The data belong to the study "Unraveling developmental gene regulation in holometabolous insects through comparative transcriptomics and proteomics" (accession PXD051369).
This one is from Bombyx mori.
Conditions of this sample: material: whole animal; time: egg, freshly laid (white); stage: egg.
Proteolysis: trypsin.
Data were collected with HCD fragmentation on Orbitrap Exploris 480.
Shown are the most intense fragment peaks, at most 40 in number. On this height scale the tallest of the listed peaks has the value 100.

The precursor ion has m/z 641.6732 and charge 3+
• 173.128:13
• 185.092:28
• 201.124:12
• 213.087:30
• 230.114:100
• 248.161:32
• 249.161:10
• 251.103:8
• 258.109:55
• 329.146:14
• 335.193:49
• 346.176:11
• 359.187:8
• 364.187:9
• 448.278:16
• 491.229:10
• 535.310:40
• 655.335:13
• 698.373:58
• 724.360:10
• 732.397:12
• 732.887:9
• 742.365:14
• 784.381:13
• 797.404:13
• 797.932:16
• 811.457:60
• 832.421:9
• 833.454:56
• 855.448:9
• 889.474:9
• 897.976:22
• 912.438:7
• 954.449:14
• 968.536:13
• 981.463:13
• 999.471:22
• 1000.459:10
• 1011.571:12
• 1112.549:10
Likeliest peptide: [Carbamidomethyl]-AEAMRPAQSILYSLSTK
Certainty: 0.75
Could also be: AE[Carbamidomethyl]AMRPAQSILYSLSTK [0.05]
Source protein: Vitellogenin (A0A8R2M827) | Residues: 312-328
Ions assigned for the first candidate:
internal SI-CO	173.128
internal SI	201.124
a(2)	230.114
y(2)	248.161
internal YS	251.103
b(2)	258.109
b(3)	329.146
y(3)	335.193
internal LYS-H2O	346.176
internal AMR	359.187
internal LYS	364.187
y(4)	448.278
b(9)-H2O^2+	491.229
y(5)	535.310
y(6)	698.373
b(7)	784.381
y(14)^2+	797.932
y(7)	811.457
y(15)^2+	833.454
y(16)^2+	897.976
b(8)	912.438
b(9)-H2O	981.463
b(9)	999.471
y(9)	1011.571
b(10)	1112.549